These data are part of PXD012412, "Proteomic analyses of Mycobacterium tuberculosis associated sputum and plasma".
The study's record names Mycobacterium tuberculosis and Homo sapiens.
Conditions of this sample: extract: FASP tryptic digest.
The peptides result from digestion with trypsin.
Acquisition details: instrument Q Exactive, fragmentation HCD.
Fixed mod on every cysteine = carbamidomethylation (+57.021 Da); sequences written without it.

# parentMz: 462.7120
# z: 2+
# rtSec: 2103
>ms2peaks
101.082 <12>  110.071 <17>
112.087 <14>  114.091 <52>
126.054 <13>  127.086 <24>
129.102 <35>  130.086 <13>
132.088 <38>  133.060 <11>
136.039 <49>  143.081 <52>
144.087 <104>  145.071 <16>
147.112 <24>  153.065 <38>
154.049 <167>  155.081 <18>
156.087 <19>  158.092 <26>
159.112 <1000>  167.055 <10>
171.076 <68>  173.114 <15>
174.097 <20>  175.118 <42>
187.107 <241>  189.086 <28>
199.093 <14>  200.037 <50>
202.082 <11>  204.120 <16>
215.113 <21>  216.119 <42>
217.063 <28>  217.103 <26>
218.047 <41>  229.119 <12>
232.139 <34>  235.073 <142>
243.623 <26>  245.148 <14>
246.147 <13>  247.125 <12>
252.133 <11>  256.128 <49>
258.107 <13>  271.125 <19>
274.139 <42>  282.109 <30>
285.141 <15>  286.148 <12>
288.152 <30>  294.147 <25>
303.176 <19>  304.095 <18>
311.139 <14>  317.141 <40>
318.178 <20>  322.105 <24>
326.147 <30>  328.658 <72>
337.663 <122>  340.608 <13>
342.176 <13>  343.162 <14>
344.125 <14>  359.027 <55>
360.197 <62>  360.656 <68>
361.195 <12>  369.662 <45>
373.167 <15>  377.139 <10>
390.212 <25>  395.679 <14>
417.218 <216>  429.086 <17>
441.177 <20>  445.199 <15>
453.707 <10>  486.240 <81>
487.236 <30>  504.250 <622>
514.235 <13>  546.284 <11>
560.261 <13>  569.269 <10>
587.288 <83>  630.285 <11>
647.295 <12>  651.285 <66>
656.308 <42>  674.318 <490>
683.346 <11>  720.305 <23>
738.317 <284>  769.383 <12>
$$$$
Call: SVSM(+15.99)SGGAGR (0.99)
Modifications: oxidation on M4
Share of listed intensity explained: 70%
Backbone bonds with an ion: 8 of 9
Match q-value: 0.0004
Protein's organism: Homo sapiens
Cleavage: one end was not made by the enzyme
Stretches of unproven order: S1-V2
Labelled peaks: imm(R-NH3) 112.087, y1-NH3 158.092, a2 159.112, y1 175.118, b2 187.107, internal-SGG 202.082, y2-NH3 215.113, internal-SM(+15.99)-H2O 217.063, y2 232.139, internal-SM(+15.99) 235.073, y6-H2O++ 243.623, a3 246.147, b3-H2O 256.128, b3 274.139, y3-NH3 286.148, y7-CH4SO++ 294.147, y3 303.176, internal-SM(+15.99)S-H2O 304.095, y7-H2O++ 317.141, internal-SM(+15.99)S 322.105, y7++ 326.147, y8-CH4SO++ 337.663, y4 360.197, y8-H2O++ 360.656, y8++ 369.662, y5 417.218, precursor-H2O++ 453.707, y6-H2O 486.240, y6 504.250, y7-CH4SO 587.288, y7 651.285, y8-CH4SO 674.318, y8-H2O 720.305, y8 738.317